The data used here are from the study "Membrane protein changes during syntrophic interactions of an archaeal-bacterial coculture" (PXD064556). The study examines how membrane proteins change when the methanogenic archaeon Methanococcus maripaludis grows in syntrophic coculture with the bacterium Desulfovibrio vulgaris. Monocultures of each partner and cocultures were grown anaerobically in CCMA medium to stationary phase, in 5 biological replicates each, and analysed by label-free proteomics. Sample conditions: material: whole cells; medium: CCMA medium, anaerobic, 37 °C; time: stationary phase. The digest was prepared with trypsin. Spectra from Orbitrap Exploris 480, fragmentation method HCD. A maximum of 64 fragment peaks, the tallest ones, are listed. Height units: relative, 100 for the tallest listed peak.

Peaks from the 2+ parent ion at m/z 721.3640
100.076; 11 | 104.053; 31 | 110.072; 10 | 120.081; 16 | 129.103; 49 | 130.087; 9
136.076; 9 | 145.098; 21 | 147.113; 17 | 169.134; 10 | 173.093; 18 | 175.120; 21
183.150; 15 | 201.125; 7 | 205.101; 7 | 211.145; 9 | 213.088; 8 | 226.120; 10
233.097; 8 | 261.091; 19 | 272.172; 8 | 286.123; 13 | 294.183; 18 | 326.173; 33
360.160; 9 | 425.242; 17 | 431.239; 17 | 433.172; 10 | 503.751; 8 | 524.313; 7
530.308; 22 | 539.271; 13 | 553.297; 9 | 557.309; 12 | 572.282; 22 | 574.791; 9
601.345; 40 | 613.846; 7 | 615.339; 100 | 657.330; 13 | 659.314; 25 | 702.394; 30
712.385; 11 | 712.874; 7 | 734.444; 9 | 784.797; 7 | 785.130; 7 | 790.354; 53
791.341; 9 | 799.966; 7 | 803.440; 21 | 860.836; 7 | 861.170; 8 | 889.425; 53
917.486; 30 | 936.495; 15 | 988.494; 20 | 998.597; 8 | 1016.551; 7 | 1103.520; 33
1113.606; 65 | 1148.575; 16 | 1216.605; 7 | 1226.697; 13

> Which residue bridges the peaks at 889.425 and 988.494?
They sit 99.069 apart, and that matches valine (V) (residue mass 99.068).

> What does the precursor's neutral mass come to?
Mass (neutral) 1440.713 Da, computed as (m/z − 1.00728) × 2.

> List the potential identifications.
GAPLDVVMSPGAGDR - 99%

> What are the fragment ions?
104.05 imm. M, 175.12 y1, 226.12 b3, 326.17 internal PLD, 425.24 internal PLDV, 524.31 internal PLDVV, 553.30 b6, 572.28 y6, 657.33 y13^2, 659.31 y7, 790.35 y8, 889.43 y9, 988.49 y10, 1103.52 y11, 1216.61 y12
Another precursor seems to contribute: ATMEVLDKETGKIIKLPVNTTAVNAAR, charge 4, m/z 721.66; its peaks: 173.09 b2, 431.24 y4, 530.31 y5, 601.35 y6, 702.39 y7, 803.44 y8, 917.49 y9, 1016.55 y10, 1113.61 y11, 1226.70 y12